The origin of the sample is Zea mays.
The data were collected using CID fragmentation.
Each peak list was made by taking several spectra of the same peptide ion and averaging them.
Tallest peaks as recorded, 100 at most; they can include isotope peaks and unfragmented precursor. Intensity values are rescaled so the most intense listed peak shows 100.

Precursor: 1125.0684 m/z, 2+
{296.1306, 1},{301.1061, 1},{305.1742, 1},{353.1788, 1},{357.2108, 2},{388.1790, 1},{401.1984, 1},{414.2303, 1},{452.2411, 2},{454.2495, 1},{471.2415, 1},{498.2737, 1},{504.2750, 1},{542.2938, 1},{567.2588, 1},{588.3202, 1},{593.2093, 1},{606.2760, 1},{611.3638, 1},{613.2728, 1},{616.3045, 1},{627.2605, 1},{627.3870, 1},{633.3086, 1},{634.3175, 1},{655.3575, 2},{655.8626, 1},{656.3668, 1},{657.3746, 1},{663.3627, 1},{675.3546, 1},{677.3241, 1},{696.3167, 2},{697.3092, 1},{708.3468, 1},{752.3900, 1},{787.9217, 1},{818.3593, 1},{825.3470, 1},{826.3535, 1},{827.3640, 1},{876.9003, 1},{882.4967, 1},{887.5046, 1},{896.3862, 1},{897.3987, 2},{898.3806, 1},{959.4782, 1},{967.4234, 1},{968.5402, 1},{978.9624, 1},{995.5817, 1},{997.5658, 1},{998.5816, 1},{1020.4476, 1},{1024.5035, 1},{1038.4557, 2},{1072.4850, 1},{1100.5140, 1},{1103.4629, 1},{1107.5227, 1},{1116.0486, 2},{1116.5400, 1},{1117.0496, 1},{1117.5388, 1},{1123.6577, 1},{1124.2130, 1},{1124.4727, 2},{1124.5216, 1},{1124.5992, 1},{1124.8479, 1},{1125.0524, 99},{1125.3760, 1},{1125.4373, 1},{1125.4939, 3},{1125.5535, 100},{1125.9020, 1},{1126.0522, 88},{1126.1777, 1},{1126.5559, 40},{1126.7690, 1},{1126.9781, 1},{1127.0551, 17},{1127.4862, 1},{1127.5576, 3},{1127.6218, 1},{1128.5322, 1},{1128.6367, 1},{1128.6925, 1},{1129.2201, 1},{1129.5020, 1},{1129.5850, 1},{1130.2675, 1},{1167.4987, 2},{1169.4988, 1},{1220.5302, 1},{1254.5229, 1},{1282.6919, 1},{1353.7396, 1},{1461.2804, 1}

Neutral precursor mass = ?
First m/z − 1.00728, then × 2: 2248.122 Da.

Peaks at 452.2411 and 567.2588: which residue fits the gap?
Taking the difference yields 115.0177, in agreement with aspartate (D), residue mass 115.0269.

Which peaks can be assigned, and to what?
301.1061 internal DGQ, 305.1742 y3+, 357.2108 b3+, 401.1984 internal LSEA, 414.2303 b4+, 452.2411 y4+, 542.2938 b5+, 567.2588 y5+, 655.3575 b6+, 656.3668 b6+ isotope, 657.3746 b6+ 2nd isotope, 696.3167 y6+, 697.3092 y6+ isotope, 752.3900 b8-NH3+, 825.3470 y7+, 882.4967 b9+, 896.3862 y8+, 967.4234 y9+, 995.5817 b10+, 1020.4476 y10-H2O+, 1038.4557 y10+, 1116.0486 parent-H2O++, 1116.5400 parent-H2O++ isotope, 1117.0496 parent-H2O++ 2nd isotope, 1117.5388 parent-H2O++ 3rd isotope, 1125.0524 parent++, 1167.4987 y11+, 1254.5229 y12+, 1282.6919 b13+, 1353.7396 b14+

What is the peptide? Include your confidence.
{"KLDGQLGGLLSEAAAEEDFTGK": "99%"}

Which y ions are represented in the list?
y3, y4, y5, y6, y7, y8, y9, y10, y11 and y12.

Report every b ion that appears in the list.
b3, b4, b5, b6, b9, b10, b13 and b14.

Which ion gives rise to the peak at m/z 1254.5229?
Identity of m/z 1254.5229: y12+ - the last 12 residues (SEAAAEEDFTGK), charge 1+.